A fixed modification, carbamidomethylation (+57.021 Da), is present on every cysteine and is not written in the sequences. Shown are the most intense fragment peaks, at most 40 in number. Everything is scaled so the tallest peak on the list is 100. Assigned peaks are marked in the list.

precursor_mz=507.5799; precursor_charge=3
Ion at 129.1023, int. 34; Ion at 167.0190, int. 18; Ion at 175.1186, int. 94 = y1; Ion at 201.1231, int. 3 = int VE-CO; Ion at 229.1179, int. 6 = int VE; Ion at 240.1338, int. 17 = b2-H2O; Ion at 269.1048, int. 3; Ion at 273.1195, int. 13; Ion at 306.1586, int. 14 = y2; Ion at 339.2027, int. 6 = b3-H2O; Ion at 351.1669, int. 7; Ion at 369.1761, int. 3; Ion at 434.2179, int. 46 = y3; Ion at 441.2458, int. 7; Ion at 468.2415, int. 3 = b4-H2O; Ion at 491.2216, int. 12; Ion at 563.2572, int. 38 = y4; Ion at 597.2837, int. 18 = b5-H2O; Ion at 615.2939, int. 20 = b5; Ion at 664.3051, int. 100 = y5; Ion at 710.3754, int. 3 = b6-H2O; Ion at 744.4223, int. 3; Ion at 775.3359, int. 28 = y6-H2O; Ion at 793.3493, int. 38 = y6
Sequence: EKVEEIETEQMR - secure
Modified residues: none | Theoretical neutral mass: 1519.7188 Da | Error: -0.6 ppm | Bond coverage: 7 of 11 | Protein match: Recombination-associated protein RdgC (rdgC, Q88M72) | Measured neutral mass: 1519.718 Da

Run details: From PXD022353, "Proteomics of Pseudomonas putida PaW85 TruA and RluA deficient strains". Sample: Pseudomonas putida KT2440. Recorded for this sample: strain: PaW85 (KT2440 isogenic); material: whole cells; genotype: truA deletion; medium: M9 glucose + casamino acids; time: mid-log phase. Protease: trypsin. Recorded on LTQ Orbitrap XL.